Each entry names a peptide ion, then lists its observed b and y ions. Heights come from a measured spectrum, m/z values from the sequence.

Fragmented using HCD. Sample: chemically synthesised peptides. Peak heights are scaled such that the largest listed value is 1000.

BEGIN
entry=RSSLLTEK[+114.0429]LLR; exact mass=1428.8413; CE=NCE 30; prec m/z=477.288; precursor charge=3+
| M/Z | height | Ion |
| :--- | :--- | :--- |
| 175.12 | 380 | y1 |
| 288.20 | 260 | y2 |
| 322.22 | 100 | y4++ |
| 329.70 | 60 | b6++ |
| 331.17 | 120 | b3 |
| 386.74 | 50 | y5++ |
| 401.29 | 510 | y3 |
| 437.26 | 160 | y6++ |
| 444.26 | 1000 | b4 |
| 515.29 | 50 | b8++ |
| 557.34 | 760 | b5 |
| 643.42 | 490 | y4 |
| 658.39 | 370 | b6 |
| 772.47 | 430 | y5 |
| 787.43 | 170 | b7 |
| 873.52 | 470 | y6 |
| 1029.57 | 20 | b8 |
END

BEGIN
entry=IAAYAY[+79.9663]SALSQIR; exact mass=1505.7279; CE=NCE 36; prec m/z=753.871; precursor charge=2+
| M/Z | height | Ion |
| :--- | :--- | :--- |
| 175.12 | 470 | y1 |
| 185.13 | 880 | b2 |
| 256.17 | 510 | b3 |
| 288.20 | 110 | y2 |
| 416.26 | 130 | y3 |
| 419.23 | 40 | b4 |
| 503.29 | 470 | y4 |
| 544.76 | 50 | y9++ |
| 616.38 | 350 | y5 |
| 626.29 | 20 | y10++ |
| 687.41 | 280 | y6 |
| 774.45 | 780 | y7 |
| 1017.48 | 770 | y8 |
| 1088.51 | 1000 | y9 |
| 1251.58 | 340 | y10 |
| 1322.61 | 190 | y11 |
| 1393.65 | 70 | y12 |
END

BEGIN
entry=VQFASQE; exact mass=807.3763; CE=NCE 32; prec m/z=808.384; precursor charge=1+
| M/Z | height | Ion |
| :--- | :--- | :--- |
| 228.13 | 1000 | b2 |
| 276.12 | 120 | y2 |
| 363.15 | 150 | y3 |
| 375.20 | 520 | b3 |
| 446.24 | 110 | b4 |
| 533.27 | 40 | b5 |
| 581.26 | 80 | y5 |
| 661.33 | 20 | b6 |
| 709.32 | 10 | y6 |
END

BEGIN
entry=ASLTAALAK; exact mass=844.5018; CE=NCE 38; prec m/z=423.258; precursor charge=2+
| M/Z | height | Ion |
| :--- | :--- | :--- |
| 147.11 | 490 | y1 |
| 159.08 | 380 | b2 |
| 218.15 | 1000 | y2 |
| 272.16 | 20 | b3 |
| 331.23 | 540 | y3 |
| 373.21 | 50 | b4 |
| 402.27 | 460 | y4 |
| 444.25 | 80 | b5 |
| 473.31 | 540 | y5 |
| 574.36 | 930 | y6 |
| 687.44 | 150 | y7 |
| 774.47 | 60 | y8 |
END

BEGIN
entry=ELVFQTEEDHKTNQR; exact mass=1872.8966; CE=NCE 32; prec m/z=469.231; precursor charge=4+
| M/Z | height | Ion |
| :--- | :--- | :--- |
| 175.12 | 130 | y1 |
| 243.13 | 180 | b2 |
| 300.15 | 30 | y7+++ |
| 303.18 | 60 | y2 |
| 323.69 | 30 | y5++ |
| 342.20 | 50 | b3 |
| 392.21 | 650 | y6++ |
| 417.22 | 110 | y3 |
| 419.87 | 60 | y10+++ |
| 449.73 | 180 | y7++ |
| 511.57 | 60 | y12+++ |
| 514.25 | 220 | y8++ |
| 518.27 | 470 | y4 |
| 578.77 | 330 | y9++ |
| 629.29 | 1000 | y10++ |
| 646.36 | 340 | y5 |
| 693.32 | 150 | y11++ |
| 766.86 | 140 | y12++ |
| 783.42 | 180 | y6 |
| 898.45 | 50 | y7 |
| 1027.49 | 60 | y8 |
| 1257.58 | 40 | y10 |
END

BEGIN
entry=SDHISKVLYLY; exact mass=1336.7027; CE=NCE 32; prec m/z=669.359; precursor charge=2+
| M/Z | height | Ion |
| :--- | :--- | :--- |
| 182.08 | 880 | y1 |
| 203.07 | 50 | b2 |
| 295.17 | 570 | y2 |
| 340.13 | 1000 | b3 |
| 384.21 | 30 | b7++ |
| 440.75 | 200 | b8++ |
| 453.21 | 490 | b4 |
| 522.28 | 250 | b9++ |
| 540.24 | 250 | b5 |
| 568.33 | 240 | y9++ |
| 578.82 | 170 | b10++ |
| 668.34 | 260 | b6 |
| 767.40 | 390 | b7 |
| 880.49 | 540 | b8 |
| 885.51 | 200 | y7 |
| 998.59 | 100 | y8 |
| 1043.55 | 350 | b9 |
END

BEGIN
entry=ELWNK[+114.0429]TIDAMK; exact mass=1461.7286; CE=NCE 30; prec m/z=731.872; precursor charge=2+
| M/Z | height | Ion |
| :--- | :--- | :--- |
| 147.11 | 440 | y1 |
| 243.13 | 190 | b2 |
| 278.15 | 280 | y2 |
| 349.19 | 420 | y3 |
| 429.21 | 100 | b3 |
| 460.75 | 50 | y7++ |
| 464.22 | 520 | y4 |
| 517.77 | 220 | y8++ |
| 543.26 | 150 | b4 |
| 557.78 | 30 | b8++ |
| 577.30 | 330 | y5 |
| 593.30 | 70 | b9++ |
| 610.81 | 970 | y9++ |
| 667.35 | 100 | y10++ |
| 678.35 | 990 | y6 |
| 785.39 | 70 | b5 |
| 920.49 | 650 | y7 |
| 1034.53 | 1000 | y8 |
| 1220.61 | 420 | y9 |
END

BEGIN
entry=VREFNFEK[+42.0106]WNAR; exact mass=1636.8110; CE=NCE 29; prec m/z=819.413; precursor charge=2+
| M/Z | height | Ion |
| :--- | :--- | :--- |
| 175.12 | 850 | y1 |
| 256.18 | 310 | b2 |
| 360.20 | 230 | y3 |
| 546.28 | 390 | y4 |
| 716.38 | 1000 | y5 |
| 732.36 | 280 | b11++ |
| 793.40 | 220 | b6 |
| 845.43 | 300 | y6 |
| 922.44 | 870 | b7 |
| 992.49 | 410 | y7 |
| 1092.55 | 240 | b8 |
| 1106.54 | 390 | y8 |
| 1253.61 | 380 | y9 |
| 1382.65 | 420 | y10 |
END

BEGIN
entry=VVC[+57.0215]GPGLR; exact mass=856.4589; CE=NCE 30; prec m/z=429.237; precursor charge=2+
| M/Z | height | Ion |
| :--- | :--- | :--- |
| 175.12 | 50 | y1 |
| 199.14 | 150 | b2 |
| 221.64 | 40 | y4++ |
| 330.17 | 100 | y6++ |
| 359.17 | 30 | b3 |
| 379.70 | 40 | y7++ |
| 442.28 | 130 | y4 |
| 499.30 | 310 | y5 |
| 659.33 | 1000 | y6 |
| 758.40 | 100 | y7 |
END

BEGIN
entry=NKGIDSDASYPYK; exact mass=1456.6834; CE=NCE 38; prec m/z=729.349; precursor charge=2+
| M/Z | height | Ion |
| :--- | :--- | :--- |
| 147.11 | 240 | y1 |
| 243.15 | 170 | b2 |
| 300.17 | 180 | b3 |
| 310.18 | 330 | y2 |
| 407.23 | 1000 | y3 |
| 413.25 | 40 | b4 |
| 528.28 | 20 | b5 |
| 570.29 | 140 | y4 |
| 657.32 | 50 | y5 |
| 672.33 | 20 | y12++ |
| 728.36 | 60 | y6 |
| 730.34 | 10 | b7 |
| 843.39 | 20 | y7 |
| 888.41 | 20 | b9 |
| 930.42 | 50 | y8 |
| 1045.45 | 70 | y9 |
| 1051.47 | 20 | b10 |
| 1158.53 | 20 | y10 |
| 1215.55 | 80 | y11 |
END

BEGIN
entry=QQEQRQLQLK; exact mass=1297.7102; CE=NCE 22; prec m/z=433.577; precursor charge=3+
| M/Z | height | Ion |
| :--- | :--- | :--- |
| 147.11 | 100 | y1 |
| 257.12 | 40 | b2 |
| 260.20 | 90 | y2 |
| 335.67 | 30 | b5++ |
| 386.17 | 50 | b3 |
| 388.26 | 100 | y3 |
| 393.25 | 520 | y6++ |
| 456.24 | 20 | b7++ |
| 457.28 | 750 | y7++ |
| 501.34 | 110 | y4 |
| 520.27 | 30 | b8++ |
| 521.80 | 1000 | y8++ |
| 576.81 | 50 | b9++ |
| 585.83 | 170 | y9++ |
| 629.40 | 60 | y5 |
END

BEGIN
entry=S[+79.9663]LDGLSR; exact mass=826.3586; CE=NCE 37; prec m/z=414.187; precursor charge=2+
| M/Z | height | Ion |
| :--- | :--- | :--- |
| 175.12 | 240 | y1 |
| 262.15 | 260 | y2 |
| 375.24 | 100 | y3 |
| 432.26 | 1000 | y4 |
| 547.28 | 730 | y5 |
| 660.37 | 70 | y6 |
END

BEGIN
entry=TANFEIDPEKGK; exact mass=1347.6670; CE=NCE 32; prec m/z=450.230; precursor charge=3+
| M/Z | height | Ion |
| :--- | :--- | :--- |
| 147.11 | 40 | y1 |
| 173.09 | 310 | b2 |
| 204.13 | 130 | y2 |
| 279.67 | 350 | y5++ |
| 287.14 | 90 | b3 |
| 332.23 | 240 | y3 |
| 337.18 | 50 | y6++ |
| 393.72 | 30 | y7++ |
| 434.20 | 70 | b4 |
| 458.24 | 20 | y8++ |
| 461.27 | 90 | y4 |
| 531.78 | 90 | y9++ |
| 558.32 | 1000 | y5 |
| 563.25 | 60 | b5 |
| 588.80 | 50 | y10++ |
| 624.32 | 30 | y11++ |
| 673.35 | 280 | y6 |
| 786.44 | 250 | y7 |
| 915.48 | 210 | y8 |
| 1062.55 | 30 | y9 |
END

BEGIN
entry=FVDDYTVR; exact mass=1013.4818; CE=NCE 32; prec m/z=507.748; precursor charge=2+
| M/Z | height | Ion |
| :--- | :--- | :--- |
| 175.12 | 70 | y1 |
| 247.14 | 80 | b2 |
| 274.19 | 20 | y2 |
| 362.17 | 10 | b3 |
| 375.24 | 40 | y3 |
| 538.30 | 260 | y4 |
| 653.33 | 190 | y5 |
| 768.35 | 1000 | y6 |
| 867.42 | 180 | y7 |
END